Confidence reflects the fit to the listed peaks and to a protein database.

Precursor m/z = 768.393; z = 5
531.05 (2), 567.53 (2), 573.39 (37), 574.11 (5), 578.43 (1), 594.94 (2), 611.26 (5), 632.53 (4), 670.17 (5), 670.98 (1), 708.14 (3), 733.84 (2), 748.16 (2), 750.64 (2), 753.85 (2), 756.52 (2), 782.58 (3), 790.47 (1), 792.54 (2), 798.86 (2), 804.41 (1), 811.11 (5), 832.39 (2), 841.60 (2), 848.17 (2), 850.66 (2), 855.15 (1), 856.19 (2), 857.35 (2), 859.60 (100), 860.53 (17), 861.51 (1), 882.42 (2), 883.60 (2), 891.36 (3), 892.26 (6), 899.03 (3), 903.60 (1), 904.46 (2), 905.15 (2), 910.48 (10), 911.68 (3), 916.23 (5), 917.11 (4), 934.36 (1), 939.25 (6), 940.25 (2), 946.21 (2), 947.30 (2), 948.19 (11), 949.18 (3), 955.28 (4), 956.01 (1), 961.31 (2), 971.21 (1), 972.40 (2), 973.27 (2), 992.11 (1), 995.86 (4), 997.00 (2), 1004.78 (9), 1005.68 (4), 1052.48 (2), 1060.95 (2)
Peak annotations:
| m/z | ion |
|---|---|
| 859.60 | y16²⁺ |
| 948.19 | b18²⁺ |
| 1004.78 | b19²⁺ |
| 910.48 | y25-H2O³⁺ |
Possible sequences:
  VTVDVGIAEAK(+8)PEDYDALLIPGGFSPDHLR(+10)GDTEGR(+10) (very likely, 90%)
Theoretical neutral mass: 3836.9215 Da
Share of listed intensity explained: 39%
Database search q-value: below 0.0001
Species: Staphylococcus aureus
Neutral mass: 3836.929 Da

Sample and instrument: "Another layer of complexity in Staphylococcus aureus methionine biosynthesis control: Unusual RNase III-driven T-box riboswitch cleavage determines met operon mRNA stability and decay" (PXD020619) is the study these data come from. Taxon: Staphylococcus aureus subsp. aureus str. Newman. The protease used was trypsin. Frag. method: CID. Fragment tolerance: 0.5 m/z.